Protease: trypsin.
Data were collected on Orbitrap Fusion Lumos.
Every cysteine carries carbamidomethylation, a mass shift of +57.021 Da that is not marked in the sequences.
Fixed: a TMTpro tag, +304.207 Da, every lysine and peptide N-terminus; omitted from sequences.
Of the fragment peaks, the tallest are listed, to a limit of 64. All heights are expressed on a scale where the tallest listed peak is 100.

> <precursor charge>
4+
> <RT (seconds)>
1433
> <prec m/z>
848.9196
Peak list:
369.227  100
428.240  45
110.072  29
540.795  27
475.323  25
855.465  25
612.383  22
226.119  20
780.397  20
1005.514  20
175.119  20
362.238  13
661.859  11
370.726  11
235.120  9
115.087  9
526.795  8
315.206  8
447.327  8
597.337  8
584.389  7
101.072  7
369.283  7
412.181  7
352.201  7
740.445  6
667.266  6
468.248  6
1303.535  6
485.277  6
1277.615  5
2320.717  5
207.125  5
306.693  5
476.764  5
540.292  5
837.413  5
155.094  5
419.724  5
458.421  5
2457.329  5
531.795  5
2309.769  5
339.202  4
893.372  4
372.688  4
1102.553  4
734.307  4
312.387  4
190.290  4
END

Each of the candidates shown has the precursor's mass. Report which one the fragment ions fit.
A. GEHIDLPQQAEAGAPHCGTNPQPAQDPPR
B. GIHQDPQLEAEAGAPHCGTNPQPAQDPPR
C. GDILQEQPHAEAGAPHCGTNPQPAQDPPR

Selected: B, GIHQDPQLEAEAGAPHCGTNPQPAQDPPR. Matched fragment ions of the b and y series: 8 for A, 17 for B and 7 for C.

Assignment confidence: 99%
Peak annotations: {"101.072": "imm. Q", "110.072": "imm. H", "175.119": "y1", "207.125": "int(PH-CO)", "226.119": "int(PQ)", "235.120": "int(PH)", "306.693": "b3++", "339.202": "int(PQL)", "352.201": "y3-NH3", "362.238": "b1", "369.227": "y3", "370.726": "b4++", "419.724": "b5-NH3++", "428.240": "b5++", "447.327": "a2", "468.248": "b6-NH3++", "475.323": "b2", "476.764": "b6++", "531.795": "b7-H2O++", "540.795": "b7++", "584.389": "a3", "597.337": "b8++", "612.383": "b3", "661.859": "b9++", "667.266": "int(PHCGTN)", "740.445": "b4", "780.397": "y7", "855.465": "b5", "1005.514": "y9", "1277.615": "y12"}